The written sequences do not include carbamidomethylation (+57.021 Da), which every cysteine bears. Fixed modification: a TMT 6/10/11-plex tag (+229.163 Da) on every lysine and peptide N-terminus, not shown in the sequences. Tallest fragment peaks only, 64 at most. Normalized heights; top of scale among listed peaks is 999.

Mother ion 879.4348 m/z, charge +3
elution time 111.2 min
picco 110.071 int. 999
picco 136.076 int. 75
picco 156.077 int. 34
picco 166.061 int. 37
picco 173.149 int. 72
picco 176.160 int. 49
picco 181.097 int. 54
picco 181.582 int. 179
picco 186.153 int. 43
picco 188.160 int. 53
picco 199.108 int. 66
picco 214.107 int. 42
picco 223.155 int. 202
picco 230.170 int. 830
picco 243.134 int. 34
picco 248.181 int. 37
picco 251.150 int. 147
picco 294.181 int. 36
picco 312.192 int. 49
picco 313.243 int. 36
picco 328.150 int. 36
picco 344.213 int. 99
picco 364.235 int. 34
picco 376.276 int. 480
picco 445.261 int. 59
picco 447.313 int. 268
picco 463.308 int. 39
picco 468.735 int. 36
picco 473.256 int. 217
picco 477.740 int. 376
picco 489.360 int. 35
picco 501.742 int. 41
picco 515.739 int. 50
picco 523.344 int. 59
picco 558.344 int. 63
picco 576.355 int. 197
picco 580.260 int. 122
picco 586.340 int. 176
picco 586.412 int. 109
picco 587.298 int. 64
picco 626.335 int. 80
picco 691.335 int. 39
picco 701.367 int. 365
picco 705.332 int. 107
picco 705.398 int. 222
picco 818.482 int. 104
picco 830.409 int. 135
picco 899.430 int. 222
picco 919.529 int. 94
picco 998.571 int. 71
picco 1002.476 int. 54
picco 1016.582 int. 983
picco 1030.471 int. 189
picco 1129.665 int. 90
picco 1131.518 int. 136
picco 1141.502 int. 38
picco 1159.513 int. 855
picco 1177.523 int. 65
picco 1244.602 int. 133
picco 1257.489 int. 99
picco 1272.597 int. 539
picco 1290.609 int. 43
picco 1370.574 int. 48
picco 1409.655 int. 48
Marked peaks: 376.276 y1 +K, 447.313 y2 +A, 576.355 y3 +E, 705.398 y4 +E, 818.482 y5 +I, 919.529 y6 +T, 1016.582 y7 +P, 1129.665 y8 +L, 344.213 b1 +N, 473.256 b2 +E, 586.340 b3 +I, 701.367 b4 +D, 830.409 b5 +E, 1257.489 b8 +S[+79.9663]ME, 1370.574 b9 +I, 998.571 y7-H2O, 899.430 b6-H3PO4, 1030.471 b7-H3PO4, 1159.513 b8-H3PO4, 1272.597 b9-H3PO4, 1409.655 b10-H3PO4, 705.332 b10-H3PO4++, 445.261 a2, 558.344 a3, 181.097 int(PT-H2O), 199.108 int(PT), 223.155 int(IH-CO), 243.134 int(EI), 251.150 int(IH), 294.181 int(LPT-H2O), 312.192 int(LPT), 364.235 int(IHL), 110.071 imm H, 230.170 tag ion
Peptide call: NEIDES[+79.9663]MEIHLPTIEEAK (secure, 99%)
Share of listed intensity explained: 79%
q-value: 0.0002
Protein match: Exportin-1, putative (PF3D7_0302900, O77312)
Measured neutral mass: 2635.283 Da
Stretches of unproven order: S6-E8

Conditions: The analysed material came from Plasmodium falciparum 3D7. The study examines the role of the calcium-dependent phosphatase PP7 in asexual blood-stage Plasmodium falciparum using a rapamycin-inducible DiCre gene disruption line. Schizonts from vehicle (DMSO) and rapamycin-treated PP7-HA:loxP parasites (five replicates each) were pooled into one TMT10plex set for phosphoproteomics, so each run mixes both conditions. Experimental condition: strain: 3D7 DiCre PP7-HA:loxP; material: schizonts (saponin-lysed parasite pellet); medium: RPMI 1640 with Albumax II in human erythrocytes; extract: SMOAC phosphopeptide enrichment, basic reversed-phase fractionation; tmt channels: vehicle (DMSO) vs rapamycin-induced PP7 disruption, 5 each; fraction: fraction 4. The proteins underwent trypsin digestion. Data were collected with HCD fragmentation on Orbitrap Eclipse.